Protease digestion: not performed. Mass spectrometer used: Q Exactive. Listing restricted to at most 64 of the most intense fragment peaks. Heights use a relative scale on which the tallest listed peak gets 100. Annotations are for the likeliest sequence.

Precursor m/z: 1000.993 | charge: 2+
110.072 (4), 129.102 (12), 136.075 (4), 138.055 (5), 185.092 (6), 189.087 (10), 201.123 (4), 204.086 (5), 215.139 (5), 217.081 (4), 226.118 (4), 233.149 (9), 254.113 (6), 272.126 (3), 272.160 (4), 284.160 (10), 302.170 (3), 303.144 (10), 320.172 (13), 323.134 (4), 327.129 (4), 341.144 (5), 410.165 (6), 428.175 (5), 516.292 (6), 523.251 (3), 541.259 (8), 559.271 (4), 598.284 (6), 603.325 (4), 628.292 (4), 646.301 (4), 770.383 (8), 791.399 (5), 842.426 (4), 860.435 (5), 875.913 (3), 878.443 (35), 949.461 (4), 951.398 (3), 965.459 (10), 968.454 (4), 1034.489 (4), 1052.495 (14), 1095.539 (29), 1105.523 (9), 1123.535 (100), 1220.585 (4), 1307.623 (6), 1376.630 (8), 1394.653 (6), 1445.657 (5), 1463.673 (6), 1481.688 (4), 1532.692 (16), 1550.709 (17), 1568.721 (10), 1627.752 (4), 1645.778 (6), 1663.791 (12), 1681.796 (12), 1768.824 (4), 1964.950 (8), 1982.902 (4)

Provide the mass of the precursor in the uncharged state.
Computed: 1999.971 Da. Method: (m/z − 1.00728) × 2.

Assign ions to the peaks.
- 233.149: y2
- 320.172: b2
- 516.292: b4
- 603.325: b5
- 791.399: b7
- 878.443: b8
- 965.459: b9
- 1052.495: b10
- 1123.535: b11
- 1220.585: b12
- 1307.623: b13
- 1394.653: b14
- 1481.688: b15
- 1568.721: b16
- 1681.796: b17
- 1768.824: b18
- 215.139: y2-18
- 302.170: y3-18
- 303.144: b2-17
- 860.435: b8-18
- 1034.489: b10-18
- 1105.523: b11-18
- 1376.630: b14-18
- 1463.673: b15-18
- 1550.709: b16-18
- 1663.791: b17-18
- 875.913: b18-18^2
- 1095.539: a11
- 185.092: int(PS)
- 189.087: int(ST)
- 201.123: int(SL)
- 254.113: int(PSS-18)
- 272.126: int(PSS)
- 284.160: int(PVS)
- 559.271: int(PVSTSS)
- 136.075: Imm-Y

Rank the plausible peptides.
YRPVSTSSSSAPSSSSLSTL
Posterior probability: 0.99

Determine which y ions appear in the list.
y2.

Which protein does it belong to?
Protein phosphatase 1 regulatory subunit 12A (Ppp1r12a, Q9DBR7), residues 767 to 786.